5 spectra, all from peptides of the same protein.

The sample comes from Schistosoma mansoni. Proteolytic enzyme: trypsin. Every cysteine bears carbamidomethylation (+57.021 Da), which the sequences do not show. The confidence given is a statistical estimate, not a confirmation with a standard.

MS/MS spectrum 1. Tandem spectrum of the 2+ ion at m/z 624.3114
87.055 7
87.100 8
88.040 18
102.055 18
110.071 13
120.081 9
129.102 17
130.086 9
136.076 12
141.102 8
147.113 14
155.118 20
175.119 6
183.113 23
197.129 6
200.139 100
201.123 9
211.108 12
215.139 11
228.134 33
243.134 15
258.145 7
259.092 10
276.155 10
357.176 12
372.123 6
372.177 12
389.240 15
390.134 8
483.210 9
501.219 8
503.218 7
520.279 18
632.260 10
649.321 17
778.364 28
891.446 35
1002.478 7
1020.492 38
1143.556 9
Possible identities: {"NLELEEMLEK": "almost certain"}
Peak assignments:
- y(1), 147.113
- y(2), 276.155
- y(3), 389.240
- y(4), 520.279
- y(5), 649.321
- y(6), 778.364
- y(7), 891.446
- y(8), 1020.492
- b(2), 228.134
- b(3), 357.176
- y(1)-18, 129.102
- y(1)-17, 130.086
- y(2)-18, 258.145
- y(8)-18, 1002.478
- b(2)-17, 211.108
- a(1), 87.055
- a(2), 200.139
- int(LE-28), 215.139
- int(LE), 243.134
- int(EE), 259.092
- int(EEM-18), 372.123
- int(ELE), 372.177
- int(EEM), 390.134
- int(ELEE), 501.219
- int(LEEM), 503.218
- imm. E, 102.055

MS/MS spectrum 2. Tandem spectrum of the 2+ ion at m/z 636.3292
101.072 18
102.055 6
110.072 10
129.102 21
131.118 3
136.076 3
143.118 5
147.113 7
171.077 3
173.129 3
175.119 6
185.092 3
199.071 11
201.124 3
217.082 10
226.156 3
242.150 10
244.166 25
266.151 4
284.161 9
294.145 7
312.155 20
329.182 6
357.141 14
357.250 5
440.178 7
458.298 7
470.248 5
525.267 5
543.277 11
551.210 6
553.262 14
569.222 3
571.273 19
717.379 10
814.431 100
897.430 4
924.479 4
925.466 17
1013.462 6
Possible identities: {"ESIQPSGDTLPK": "almost certain"}
Peak assignments:
- y(1), 147.113
- y(2), 244.166
- y(3), 357.250
- y(4), 458.298
- y(7), 717.379
- y(8), 814.431
- b(2), 217.082
- y(1)-18, 129.102
- y(2)-18, 226.156
- y(9)-18, 924.479
- y(9)-17, 925.466
- b(2)-18, 199.071
- b(3)-18, 312.155
- a(1), 102.055
- int(SI-28), 173.129
- int(PS), 185.092
- int(SI), 201.124
- int(IQ), 242.150
- int(SIQ), 329.182
- int(PSGD), 357.141
- int(PSGDTL), 571.273
- imm. Q, 101.072

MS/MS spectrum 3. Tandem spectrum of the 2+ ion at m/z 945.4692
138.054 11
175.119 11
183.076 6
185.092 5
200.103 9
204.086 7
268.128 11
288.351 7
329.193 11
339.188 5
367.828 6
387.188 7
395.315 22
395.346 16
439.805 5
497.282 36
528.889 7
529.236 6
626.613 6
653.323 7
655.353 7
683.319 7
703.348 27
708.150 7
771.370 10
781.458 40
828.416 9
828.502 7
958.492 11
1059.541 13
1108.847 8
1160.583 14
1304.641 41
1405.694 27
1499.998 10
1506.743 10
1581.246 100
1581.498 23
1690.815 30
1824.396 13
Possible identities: {"AQPSTTGSTTTTTSAPAPGR": "highly likely"}
Peak assignments:
- y(1), 175.119
- y(3), 329.193
- y(5), 497.282
- y(7), 655.353
- y(10), 958.492
- y(11), 1059.541
- y(12), 1160.583
- y(14), 1304.641
- y(15), 1405.694
- y(15)^2, 703.348
- y(16), 1506.743
- y(18), 1690.815
- b(2), 200.103
- b(2)-17, 183.076
- int(PS), 185.092
- int(PSTT), 387.188

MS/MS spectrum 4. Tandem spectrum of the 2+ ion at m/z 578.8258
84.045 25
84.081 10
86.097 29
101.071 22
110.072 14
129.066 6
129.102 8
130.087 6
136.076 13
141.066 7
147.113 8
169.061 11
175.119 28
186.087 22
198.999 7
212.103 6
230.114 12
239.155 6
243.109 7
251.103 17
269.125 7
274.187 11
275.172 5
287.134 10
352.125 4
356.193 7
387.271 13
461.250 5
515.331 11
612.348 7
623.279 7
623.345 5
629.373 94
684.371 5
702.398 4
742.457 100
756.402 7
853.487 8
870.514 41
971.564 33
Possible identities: {"ANTQINQLVR": "almost certain"}
Peak assignments:
- y(1), 175.119
- y(2), 274.187
- y(3), 387.271
- y(4), 515.331
- y(5), 629.373
- y(6), 742.457
- y(7), 870.514
- y(8), 971.564
- b(2), 186.087
- b(3), 287.134
- y(5)-17, 612.348
- y(7)-17, 853.487
- b(2)-17, 169.061
- b(3)-18, 269.125
- int(TQ-18), 212.103
- int(TQ), 230.114
- int(NQ), 243.109
- int(QIN), 356.193
- imm. Q-17, 84.045
- imm. L/I, 86.097
- imm. Q, 101.071

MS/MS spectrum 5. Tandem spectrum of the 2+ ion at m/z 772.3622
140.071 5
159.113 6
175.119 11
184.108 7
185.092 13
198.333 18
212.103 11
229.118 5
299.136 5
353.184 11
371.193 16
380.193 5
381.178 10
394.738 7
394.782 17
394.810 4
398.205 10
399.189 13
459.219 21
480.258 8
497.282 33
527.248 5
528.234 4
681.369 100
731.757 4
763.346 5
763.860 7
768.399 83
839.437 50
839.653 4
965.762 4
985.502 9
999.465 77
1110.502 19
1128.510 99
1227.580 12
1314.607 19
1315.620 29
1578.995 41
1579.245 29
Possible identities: {"QTSVECASPSPGPAR": "almost certain"}
Peak assignments:
- y(1), 175.119
- y(5), 497.282
- y(7), 681.369
- y(8), 768.399
- y(9), 839.437
- y(10), 999.465
- y(11), 1128.510
- y(12), 1227.580
- y(13), 1314.607
- y(5)-17, 480.258
- y(11)-18, 1110.502
- b(2)-18, 212.103
- b(3)-18, 299.136
- b(4)-18, 398.205
- b(4)-17, 399.189
- b(5)-18, 527.248
- b(5)-17, 528.234
- parent-18^2, 763.346
- int(SP), 185.092
- int(VE), 229.118
- y(13) M+1, 1315.620

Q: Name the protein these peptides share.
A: Dynactin subunit 1 (A0A3Q0KPL2).